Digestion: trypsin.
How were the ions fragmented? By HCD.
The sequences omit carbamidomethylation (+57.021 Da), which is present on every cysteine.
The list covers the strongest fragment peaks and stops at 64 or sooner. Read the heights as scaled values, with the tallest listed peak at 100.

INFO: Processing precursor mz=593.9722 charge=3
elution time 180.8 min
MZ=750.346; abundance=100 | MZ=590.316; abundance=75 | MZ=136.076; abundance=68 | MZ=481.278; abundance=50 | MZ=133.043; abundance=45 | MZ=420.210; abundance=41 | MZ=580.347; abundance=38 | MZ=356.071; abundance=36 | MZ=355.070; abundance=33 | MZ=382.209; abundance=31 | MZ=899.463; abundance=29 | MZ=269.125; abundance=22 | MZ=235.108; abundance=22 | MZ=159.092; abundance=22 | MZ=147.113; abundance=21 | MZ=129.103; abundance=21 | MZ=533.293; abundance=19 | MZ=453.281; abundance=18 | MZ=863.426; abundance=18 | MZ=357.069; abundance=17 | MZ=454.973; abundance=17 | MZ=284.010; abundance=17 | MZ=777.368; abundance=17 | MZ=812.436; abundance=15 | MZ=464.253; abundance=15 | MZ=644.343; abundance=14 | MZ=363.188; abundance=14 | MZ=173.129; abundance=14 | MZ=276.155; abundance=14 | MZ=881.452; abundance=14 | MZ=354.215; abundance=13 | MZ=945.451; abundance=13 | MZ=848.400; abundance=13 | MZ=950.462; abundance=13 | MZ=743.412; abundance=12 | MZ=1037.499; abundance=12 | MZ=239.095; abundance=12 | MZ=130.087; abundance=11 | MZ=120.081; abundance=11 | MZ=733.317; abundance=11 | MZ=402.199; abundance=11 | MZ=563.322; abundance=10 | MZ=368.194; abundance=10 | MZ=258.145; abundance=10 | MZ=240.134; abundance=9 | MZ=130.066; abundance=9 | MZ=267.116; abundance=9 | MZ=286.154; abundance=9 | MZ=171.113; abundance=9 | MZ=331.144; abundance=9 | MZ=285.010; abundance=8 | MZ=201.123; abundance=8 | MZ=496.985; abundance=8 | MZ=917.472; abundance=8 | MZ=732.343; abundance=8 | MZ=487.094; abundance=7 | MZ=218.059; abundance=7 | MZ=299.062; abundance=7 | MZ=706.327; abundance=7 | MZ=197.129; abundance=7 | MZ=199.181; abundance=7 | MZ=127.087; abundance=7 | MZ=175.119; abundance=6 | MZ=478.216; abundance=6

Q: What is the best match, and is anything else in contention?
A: VPGNIVYSSLCGLGSEK [secure]

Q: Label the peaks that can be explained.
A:
  147.113 y1
  276.155 y2
  363.188 y3
  420.210 y4
  533.293 y5
  590.316 y6
  750.346 y7
  863.426 y8
  950.462 y9
  1037.499 y10
  197.129 b2
  368.194 b4
  481.278 b5
  580.347 b6
  743.412 b7
  917.472 b9
  129.103 y1-H2O
  130.087 y1-NH3
  258.145 y2-H2O
  130.066 y2-NH3²⁺
  402.199 y4-H2O
  732.343 y7-H2O
  733.317 y7-NH3
  464.253 b5-NH3
  563.322 b6-NH3
  812.436 b8-H2O
  899.463 b9-H2O
  453.281 a5
  171.113 internal GL
  173.129 internal SL-CO
  201.123 internal SL
  218.059 internal CG
  269.125 internal PGN
  331.144 internal LCG
  382.209 internal PGNI
  644.343 internal PGNIVY
  133.043 immonium C(cam)
  136.076 immonium Y

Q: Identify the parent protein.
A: BCL-6 corepressor (BCOR, Q6W2J9), residues 84 to 100.

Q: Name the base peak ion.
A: The identity of the m/z 750.346 peak is y7: the last 7 residues (CGLGSEK), charge 1+.